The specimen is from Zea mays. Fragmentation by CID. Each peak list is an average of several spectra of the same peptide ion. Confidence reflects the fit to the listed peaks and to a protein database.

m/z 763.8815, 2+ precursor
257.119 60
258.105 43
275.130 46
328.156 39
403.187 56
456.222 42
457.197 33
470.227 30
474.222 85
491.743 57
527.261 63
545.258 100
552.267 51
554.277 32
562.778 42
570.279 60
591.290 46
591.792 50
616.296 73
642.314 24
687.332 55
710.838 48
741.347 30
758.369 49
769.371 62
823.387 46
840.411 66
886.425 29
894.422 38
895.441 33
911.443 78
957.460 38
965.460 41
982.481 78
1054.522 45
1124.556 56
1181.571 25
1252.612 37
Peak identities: y2 275.130, y4 403.187, y5 474.222, y6 545.258, y7 616.296, y8 687.332, y9 758.369, y10 886.425, y11 957.460, b6 570.279, b8 769.371, b9 840.411, b10 911.443, b11 982.481, b13 1124.556, b14 1181.571, b15 1252.612, y2-H2O 257.119, y2-NH3 258.105, y3-H2O 328.156, y5-NH3 457.197, y9-NH3 741.347, b6-H2O 552.267, b9-NH3 823.387, b10-NH3 894.422, b11-NH3 965.460, internal PSVAQA 554.277
Proposed sequence: QASPSVAQAAAAAGAQQ
Confidence: 99%
Chemical formula: C62H103N21O24 | Theoretical neutral mass: 1525.7485 Da | Explained intensity: 75% | Order taken from the database: Q1-V6